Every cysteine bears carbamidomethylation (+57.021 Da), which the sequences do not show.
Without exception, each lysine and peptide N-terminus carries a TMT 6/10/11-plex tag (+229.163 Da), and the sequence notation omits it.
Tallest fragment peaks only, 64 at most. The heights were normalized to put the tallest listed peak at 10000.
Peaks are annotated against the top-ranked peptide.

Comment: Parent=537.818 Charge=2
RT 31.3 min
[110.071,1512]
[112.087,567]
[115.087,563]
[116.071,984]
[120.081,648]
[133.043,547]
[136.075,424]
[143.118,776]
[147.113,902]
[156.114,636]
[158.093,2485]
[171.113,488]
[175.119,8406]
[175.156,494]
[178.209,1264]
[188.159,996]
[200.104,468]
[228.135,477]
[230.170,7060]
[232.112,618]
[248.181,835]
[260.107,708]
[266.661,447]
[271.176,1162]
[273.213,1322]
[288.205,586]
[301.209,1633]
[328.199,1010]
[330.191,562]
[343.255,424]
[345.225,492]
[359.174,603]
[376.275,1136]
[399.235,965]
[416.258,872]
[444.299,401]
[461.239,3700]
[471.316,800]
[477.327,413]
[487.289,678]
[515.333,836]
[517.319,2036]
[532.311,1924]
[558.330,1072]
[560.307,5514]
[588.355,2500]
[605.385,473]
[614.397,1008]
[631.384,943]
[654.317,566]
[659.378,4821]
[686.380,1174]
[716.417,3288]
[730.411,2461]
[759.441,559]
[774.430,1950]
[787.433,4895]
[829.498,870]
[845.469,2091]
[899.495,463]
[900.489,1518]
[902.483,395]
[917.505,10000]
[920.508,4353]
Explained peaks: 175.119 y1, 288.205 y2, 345.225 y3, 416.258 y4, 515.333 y5, 614.397 y6, 774.430 y7, 301.209 b1, 461.239 b2, 560.307 b3, 659.378 b4, 730.411 b5, 787.433 b6, 158.093 y1-NH3, 271.176 y2-NH3, 328.199 y3-NH3, 399.235 y4-NH3, 273.213 a1, 532.311 a3, 631.384 a4, 759.441 a6, 143.118 internal VA-CO, 171.113 internal VA, 228.135 internal VAG, 232.112 internal CV-CO, 260.107 internal CV, 359.174 internal CVV, 112.087 R-NH3 immonium, 133.043 C(cam) immonium, 230.170 cleaved tag
Hits: {"ACVVAGLR": "99%"}
Intensity explained: 57% | Backbone bonds with an ion: 7 of 7 | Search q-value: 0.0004 | Protein: Prostamide/prostaglandin F synthase (Prxl2b, Q9DB60) | Location: 33-40 | Protein's organism: Mus musculus

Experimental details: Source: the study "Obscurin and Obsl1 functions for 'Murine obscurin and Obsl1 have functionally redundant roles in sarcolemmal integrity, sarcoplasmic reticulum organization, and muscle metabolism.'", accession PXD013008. The biological material was derived from Mus musculus. Experimental condition: run type: fraction series; material: soleus muscle. The enzyme used for digestion was trypsin. Fragmentation: HCD; instrument: LTQ Orbitrap Elite.